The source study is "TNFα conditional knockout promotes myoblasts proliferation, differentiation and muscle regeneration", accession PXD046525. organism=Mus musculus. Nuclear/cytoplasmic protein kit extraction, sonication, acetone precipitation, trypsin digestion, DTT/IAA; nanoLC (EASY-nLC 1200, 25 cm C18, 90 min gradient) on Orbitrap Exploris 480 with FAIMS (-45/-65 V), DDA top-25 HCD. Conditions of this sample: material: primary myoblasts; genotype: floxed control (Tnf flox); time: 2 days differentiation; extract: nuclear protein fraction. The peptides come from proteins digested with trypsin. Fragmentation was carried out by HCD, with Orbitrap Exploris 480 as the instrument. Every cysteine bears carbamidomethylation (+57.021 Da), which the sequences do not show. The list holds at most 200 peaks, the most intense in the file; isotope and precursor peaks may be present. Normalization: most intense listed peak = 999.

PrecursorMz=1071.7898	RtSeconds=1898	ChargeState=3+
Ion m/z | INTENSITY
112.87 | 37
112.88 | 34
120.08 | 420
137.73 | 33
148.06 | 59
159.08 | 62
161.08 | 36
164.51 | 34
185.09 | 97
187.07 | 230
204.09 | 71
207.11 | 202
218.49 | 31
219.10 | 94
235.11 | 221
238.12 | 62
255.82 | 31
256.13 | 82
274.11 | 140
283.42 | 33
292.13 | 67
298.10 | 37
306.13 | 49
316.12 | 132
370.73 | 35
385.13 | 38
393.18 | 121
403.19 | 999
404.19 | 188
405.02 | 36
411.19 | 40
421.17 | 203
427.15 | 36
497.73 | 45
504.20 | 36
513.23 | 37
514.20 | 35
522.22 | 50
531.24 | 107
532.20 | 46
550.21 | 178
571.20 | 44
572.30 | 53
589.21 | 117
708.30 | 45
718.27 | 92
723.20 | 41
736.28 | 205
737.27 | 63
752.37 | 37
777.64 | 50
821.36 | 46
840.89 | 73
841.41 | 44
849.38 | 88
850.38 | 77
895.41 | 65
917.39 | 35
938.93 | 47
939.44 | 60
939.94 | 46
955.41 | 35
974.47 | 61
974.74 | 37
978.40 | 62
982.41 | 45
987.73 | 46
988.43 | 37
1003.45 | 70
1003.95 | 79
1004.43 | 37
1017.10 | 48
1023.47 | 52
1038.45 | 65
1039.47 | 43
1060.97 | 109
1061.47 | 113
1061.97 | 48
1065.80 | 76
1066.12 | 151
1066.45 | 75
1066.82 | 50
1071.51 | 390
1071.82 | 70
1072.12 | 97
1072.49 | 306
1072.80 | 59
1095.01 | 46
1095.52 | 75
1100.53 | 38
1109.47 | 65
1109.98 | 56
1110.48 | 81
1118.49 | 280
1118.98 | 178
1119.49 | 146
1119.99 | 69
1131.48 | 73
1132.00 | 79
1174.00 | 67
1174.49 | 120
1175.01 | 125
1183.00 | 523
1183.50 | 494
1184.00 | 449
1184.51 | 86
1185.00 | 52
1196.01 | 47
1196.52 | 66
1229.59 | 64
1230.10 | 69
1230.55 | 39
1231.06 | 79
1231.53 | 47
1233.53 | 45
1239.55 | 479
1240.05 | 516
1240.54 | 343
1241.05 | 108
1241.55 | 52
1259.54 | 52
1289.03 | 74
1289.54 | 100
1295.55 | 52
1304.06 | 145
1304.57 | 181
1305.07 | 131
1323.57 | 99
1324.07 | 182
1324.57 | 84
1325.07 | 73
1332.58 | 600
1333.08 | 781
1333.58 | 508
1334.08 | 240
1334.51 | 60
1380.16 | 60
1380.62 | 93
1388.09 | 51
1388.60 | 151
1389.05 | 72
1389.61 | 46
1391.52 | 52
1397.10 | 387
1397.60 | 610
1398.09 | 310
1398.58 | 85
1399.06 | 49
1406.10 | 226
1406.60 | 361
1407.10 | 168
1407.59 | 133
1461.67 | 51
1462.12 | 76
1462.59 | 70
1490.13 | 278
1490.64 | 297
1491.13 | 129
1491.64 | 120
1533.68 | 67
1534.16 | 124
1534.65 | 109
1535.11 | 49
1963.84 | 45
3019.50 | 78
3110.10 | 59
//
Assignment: FSGEEGEIEDDESGTENREEKDSLQPSAE
Assignment confidence: 99%
Mods: none
Formula: C129H197N35O61
Calculated mass: 3212.3389 Da
Matched intensity: 78%
Bond coverage: 18 of 28
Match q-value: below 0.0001
Organism: Mus musculus
Observed mass: 3212.348 Da
Order not shown by the fragments: F1-S2, G14-E20, K21-L24
Annotation:
- 148.06: y1 +E
- 219.10: y2 +A
- 306.13: y3 +S
- 403.19: y4 +P
- 531.24: y5 +Q
- 974.47: y9
- 895.41: y16++
- 938.93: y17++ +S
- 1003.45: y18++ +E
- 1060.97: y19++ +D
- 1118.49: y20++ +D
- 1183.00: y21++ +E
- 1239.55: y22++ +I
- 1304.06: y23++ +E
- 1332.58: y24++ +G
- 1397.10: y25++ +E
- 1490.13: y27++ +GE
- 235.11: b2 +FS
- 292.13: b3 +G
- 421.17: b4 +E
- 550.21: b5 +E
- 736.28: b7 +GE
- 849.38: b8 +I
- 978.40: b9 +E
- 1406.10: b25++
- 1533.68: b28++ +PSA
- 513.23: y5-H2O
- 1109.47: y20-H2O++
- 1174.00: y21-H2O++
- 1174.49: y21-NH3++
- 1230.55: y22-H2O++
- 1295.55: y23-NH3++
- 1323.57: y24-H2O++
- 1324.07: y24-NH3++
- 1388.09: y25-H2O++
- 1388.60: y25-NH3++
- 274.11: b3-H2O
- 532.20: b5-H2O
- 589.21: b6-H2O
- 718.27: b7-H2O
- 982.41: b18-H2O++
- 207.11: a2
- 393.18: a4
- 522.22: a5
- 821.36: a8
- 1065.80: precursor-H2O+++
- 1066.12: precursor-NH3+++
- 159.08: internal-GT
- 185.09: internal-PS
- 187.07: internal-GE
- 238.12: internal-PSA-H2O
- 256.13: internal-PSA
- 298.10: internal-GEE-H2O
- 316.12: internal-GEE
- 120.08: imm. F
- 404.19: y4 M+1
- 737.27: b7 M+1
- 850.38: b8 M+1
- 939.44: y17++ M+1
- 939.94: y17++ M+2
- 1003.95: y18++ M+1
- 1061.47: y19++ M+1
- 1061.97: y19++ M+2
- 1066.45: precursor-NH3+++ M+1
- 1109.98: y20-H2O++ M+1
- 1110.48: y20-H2O++ M+2
- 1118.98: y20++ M+1
- 1119.49: y20++ M+2
- 1119.99: y20++ M+3
- 1175.01: y21-NH3++ M+1
- 1183.50: y21++ M+1
- 1184.00: y21++ M+2
- 1231.06: y22-H2O++ M+1
- 1240.05: y22++ M+1
- 1240.54: y22++ M+2
- 1241.05: y22++ M+3
- 1304.57: y23++ M+1
- 1305.07: y23++ M+2
- 1324.57: y24-NH3++ M+1
- 1325.07: y24-NH3++ M+2
- 1333.08: y24++ M+1
- 1333.58: y24++ M+2
- 1334.08: y24++ M+3
- 1397.60: y25++ M+1
- 1398.09: y25++ M+2
- 1406.60: b25++ M+1
- 1407.10: b25++ M+2
- 1407.59: b25++ M+3
- 1490.64: y27++ M+1
- 1491.13: y27++ M+2
- 1491.64: y27++ M+3